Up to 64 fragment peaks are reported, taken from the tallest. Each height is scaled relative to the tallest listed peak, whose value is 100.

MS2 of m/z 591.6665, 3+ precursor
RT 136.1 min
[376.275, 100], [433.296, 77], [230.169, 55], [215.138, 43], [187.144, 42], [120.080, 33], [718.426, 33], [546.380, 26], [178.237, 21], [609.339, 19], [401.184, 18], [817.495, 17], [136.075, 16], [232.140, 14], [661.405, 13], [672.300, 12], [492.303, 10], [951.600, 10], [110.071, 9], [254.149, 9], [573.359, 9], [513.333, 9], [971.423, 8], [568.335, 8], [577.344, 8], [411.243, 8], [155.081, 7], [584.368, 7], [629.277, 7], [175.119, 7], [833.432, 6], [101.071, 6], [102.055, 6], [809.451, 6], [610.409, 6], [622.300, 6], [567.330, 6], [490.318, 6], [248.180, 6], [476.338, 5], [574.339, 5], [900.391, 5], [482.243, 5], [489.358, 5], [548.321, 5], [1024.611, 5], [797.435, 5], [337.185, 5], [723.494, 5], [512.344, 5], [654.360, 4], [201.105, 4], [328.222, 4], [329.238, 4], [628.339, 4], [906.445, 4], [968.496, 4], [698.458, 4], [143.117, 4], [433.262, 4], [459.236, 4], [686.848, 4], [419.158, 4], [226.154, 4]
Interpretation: TLLPMPGVM[Oxidation]VGDIGK[TMT6plex], fairly confident, 85%; alternatively TLLPMP[Oxidation]GVMVGDIGK[TMT6plex], doubtful, 10%
Modified residues: oxidation on M9 and a TMT 6/10/11-plex tag on K15 | Monoisotopic mass: 1771.9779 Da | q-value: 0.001 | Organism: Felis catus
Annotated peaks (best match): 155.081 PG internal | 187.144 a2 | 215.138 b2 | 230.169 cleaved tag | 254.149 PGV internal | 328.222 b3 | 376.275 y1 | 401.184 PGVM[Oxidation] internal | 419.158 M[Oxidation]VGD internal | 433.296 y2 | 482.243 PMPGV internal | 546.380 y3 | 577.344 y10-CH4SO^2 | 609.339 y10^2 | 629.277 PMPGVM[Oxidation] internal | 661.405 y4 | 718.426 y5 | 809.451 b8 | 817.495 y6

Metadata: Taxon: Felis catus. Experimental condition: material: kidney cortex. Digestion enzyme: trypsin. Data were collected on Orbitrap Fusion Lumos.